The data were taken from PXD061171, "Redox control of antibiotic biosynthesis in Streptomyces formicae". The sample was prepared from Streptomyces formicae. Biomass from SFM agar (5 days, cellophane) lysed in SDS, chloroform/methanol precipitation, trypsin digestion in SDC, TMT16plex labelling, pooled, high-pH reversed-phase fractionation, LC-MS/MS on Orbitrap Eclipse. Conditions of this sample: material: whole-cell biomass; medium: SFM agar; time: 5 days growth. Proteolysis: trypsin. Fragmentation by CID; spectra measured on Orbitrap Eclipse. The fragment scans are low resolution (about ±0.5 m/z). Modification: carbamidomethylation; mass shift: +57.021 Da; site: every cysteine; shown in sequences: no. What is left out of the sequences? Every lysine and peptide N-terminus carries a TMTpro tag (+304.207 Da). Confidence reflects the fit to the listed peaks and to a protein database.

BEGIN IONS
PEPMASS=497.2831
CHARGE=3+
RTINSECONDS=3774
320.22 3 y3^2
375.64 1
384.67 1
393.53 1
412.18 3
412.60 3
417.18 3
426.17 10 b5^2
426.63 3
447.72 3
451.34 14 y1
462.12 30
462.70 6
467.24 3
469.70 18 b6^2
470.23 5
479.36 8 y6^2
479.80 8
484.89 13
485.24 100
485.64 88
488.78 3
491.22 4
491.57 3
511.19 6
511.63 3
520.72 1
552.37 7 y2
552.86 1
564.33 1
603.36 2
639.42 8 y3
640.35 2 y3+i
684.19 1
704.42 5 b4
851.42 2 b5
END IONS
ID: MPNGFSTK - strong
Modifications: only the fixed ones | Elemental formula: C54[13C]14H110N12[15N]4O18S | Theoretical neutral mass: 1488.8256 Da | Error: +1.3 ppm | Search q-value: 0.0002 | Source protein: Oligopeptide ABC transporter, periplasmic oligopeptide-binding protein OppA (KY5_5630, A0A291QGG7) | Species: Streptomyces formicae | Measured neutral mass: 1488.827 Da | Stretches of unproven order: M1-P2, N3-G4